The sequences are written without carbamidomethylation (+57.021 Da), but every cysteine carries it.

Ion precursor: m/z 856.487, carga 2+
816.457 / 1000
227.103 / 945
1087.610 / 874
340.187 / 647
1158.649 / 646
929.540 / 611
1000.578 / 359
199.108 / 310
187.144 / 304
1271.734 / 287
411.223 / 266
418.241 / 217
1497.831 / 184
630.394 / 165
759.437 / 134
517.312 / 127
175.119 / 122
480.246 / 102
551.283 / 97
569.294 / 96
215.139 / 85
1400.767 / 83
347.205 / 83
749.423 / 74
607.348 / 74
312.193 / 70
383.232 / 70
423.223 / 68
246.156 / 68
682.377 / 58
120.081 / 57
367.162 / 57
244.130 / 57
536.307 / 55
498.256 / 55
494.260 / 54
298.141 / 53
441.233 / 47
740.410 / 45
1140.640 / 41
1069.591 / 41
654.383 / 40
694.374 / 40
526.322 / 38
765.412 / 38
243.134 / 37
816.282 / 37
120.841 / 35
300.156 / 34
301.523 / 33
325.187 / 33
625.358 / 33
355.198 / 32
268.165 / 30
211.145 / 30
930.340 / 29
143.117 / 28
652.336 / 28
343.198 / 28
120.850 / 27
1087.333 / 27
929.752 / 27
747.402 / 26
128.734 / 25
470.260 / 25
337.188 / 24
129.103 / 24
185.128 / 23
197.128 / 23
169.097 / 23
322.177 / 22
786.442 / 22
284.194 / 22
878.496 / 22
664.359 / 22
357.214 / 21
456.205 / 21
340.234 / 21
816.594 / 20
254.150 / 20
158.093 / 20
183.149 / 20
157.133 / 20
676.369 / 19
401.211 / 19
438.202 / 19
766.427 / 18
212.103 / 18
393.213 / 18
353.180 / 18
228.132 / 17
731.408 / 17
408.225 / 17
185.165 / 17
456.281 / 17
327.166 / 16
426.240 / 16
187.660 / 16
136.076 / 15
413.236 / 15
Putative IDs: {"TLPELASALGELVATAR": "99%"}
PTMs: none | Intensity explained: 85% | Bonds covered: 15 of 16 | Stretches of unproven order: T1-L2
Ions assigned:
internal LA-CO	157.133
y1-NH3	158.093
y1	175.119
internal LP-CO	183.149
internal LA	185.128
a2	187.144
b2-H2O	197.128
internal PE-CO	199.108
internal LP	211.145
b2	215.139
internal PE	227.103
internal EL	243.134
internal ATA	244.130
y2	246.156
a3	284.194
internal LGE	300.156
b3	312.193
internal LPE-H2O	322.177
internal LPE	340.187
internal LASA	343.198
y3	347.205
y4-NH3	401.211
internal PELA	411.223
y4	418.241
b4-H2O	423.223
b4	441.233
internal PELAS	498.256
y5	517.312
b5-H2O	536.307
internal PELASA	569.294
b6-H2O	607.348
b6	625.358
y6	630.394
b7-H2O	694.374
y15-H2O++	740.410
y15++	749.423
y7	759.437
b8-H2O	765.412
y8	816.457
b9-H2O	878.496
y9	929.540
y10	1000.578
y11-H2O	1069.591
y11	1087.610
y12-H2O	1140.640
y12	1158.649
y13	1271.734
y14	1400.767
y15	1497.831

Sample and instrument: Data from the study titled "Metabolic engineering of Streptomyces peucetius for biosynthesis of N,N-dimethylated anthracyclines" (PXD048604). Biological source: Streptomyces peucetius subsp. caesius. Enzyme used for proteolysis: trypsin. Fragmentation was carried out by HCD, with Q Exactive HF as the instrument.